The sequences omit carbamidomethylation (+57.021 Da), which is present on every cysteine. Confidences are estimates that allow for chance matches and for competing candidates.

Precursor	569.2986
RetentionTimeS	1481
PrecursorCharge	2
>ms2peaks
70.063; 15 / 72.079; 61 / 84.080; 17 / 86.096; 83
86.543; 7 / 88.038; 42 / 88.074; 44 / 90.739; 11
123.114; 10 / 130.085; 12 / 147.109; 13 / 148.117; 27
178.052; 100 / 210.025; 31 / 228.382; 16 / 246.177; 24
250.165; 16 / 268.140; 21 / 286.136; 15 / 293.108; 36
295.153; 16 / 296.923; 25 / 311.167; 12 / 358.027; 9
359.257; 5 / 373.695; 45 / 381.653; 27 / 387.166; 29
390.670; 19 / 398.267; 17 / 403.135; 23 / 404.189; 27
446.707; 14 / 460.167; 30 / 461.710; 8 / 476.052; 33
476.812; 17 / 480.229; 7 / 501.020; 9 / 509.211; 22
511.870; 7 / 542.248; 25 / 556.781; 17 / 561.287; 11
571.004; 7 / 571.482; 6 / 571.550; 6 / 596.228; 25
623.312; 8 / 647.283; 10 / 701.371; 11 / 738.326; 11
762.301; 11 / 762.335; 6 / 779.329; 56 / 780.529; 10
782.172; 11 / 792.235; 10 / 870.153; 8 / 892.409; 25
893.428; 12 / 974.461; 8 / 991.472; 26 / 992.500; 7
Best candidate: RYETNDLVK - 85%; or another sequence or form - 15%
Chemical formula: C49H80N14O17
Calculated monoisotopic mass: 1136.5826 Da
Matched intensity: 33%
Bonds covered: 3 of 8
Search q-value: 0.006
Source protein: Metal-dependent carboxypeptidase (HFX_0384, I3R1L0)
Observed mass: 1136.583 Da
Peaks accounted for: 72.079 = immonium V, 84.080 = immonium K-NH3, 86.096 = immonium L/I, 88.038 = immonium D, 130.085 = y1-NH3, 147.109 = y1, 246.177 = y2, 359.257 = y3, 381.653 = b6-NH3++, 446.707 = b7++, 647.283 = b5-NH3, 762.301 = b6-NH3, 779.329 = b6, 892.409 = b7, 974.461 = b8-NH3, 991.472 = b8

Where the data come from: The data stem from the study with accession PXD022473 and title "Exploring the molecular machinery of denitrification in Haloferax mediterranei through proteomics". Species: Haloferax mediterranei ATCC 33500. The sample: strain: R-4 (ATCC 33500); material: membrane fraction (detergent micelles); genotype: wild type; treatment: anaerobic with 50 mM nitrate (denitrifying); time: 6 days anaerobic incubation; medium: 20% salt water with 0.5% yeast extract; extract: Triton X-100 solubilised membrane proteins; method: reversed-phase peptide LC, positive ESI QTOF, Auto MS/MS. Digestion protease: trypsin. The fragmentation method was CID.